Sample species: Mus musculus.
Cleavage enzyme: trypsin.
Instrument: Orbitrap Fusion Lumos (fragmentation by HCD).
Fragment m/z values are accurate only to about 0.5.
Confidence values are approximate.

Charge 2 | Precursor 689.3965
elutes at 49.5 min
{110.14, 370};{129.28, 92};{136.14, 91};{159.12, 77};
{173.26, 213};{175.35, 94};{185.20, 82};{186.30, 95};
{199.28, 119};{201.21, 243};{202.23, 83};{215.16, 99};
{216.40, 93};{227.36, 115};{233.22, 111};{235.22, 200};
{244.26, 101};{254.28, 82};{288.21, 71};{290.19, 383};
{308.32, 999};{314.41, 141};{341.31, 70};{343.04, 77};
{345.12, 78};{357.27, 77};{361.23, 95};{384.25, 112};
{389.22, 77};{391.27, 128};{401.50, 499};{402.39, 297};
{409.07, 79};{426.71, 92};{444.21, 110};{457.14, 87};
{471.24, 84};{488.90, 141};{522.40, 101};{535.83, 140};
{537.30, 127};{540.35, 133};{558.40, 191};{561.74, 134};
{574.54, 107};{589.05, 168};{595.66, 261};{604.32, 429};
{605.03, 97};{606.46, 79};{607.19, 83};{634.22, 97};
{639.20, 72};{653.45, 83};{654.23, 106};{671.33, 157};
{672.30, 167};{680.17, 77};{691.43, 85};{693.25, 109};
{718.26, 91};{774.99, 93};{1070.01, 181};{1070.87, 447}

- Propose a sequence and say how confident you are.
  {"AVHPGVVLSEITR": "near certain"}

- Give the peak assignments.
  b3 308.32
y10 1070.87
y11 2+ 604.32
b3-H2O 290.19
immonium H 110.14
y12 2+ 654.23
y1 175.35
y3 389.22

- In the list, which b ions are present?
  b3.

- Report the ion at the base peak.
  The peak at m/z 308.32 is b3: the first 3 residues (AVH), charge 1+.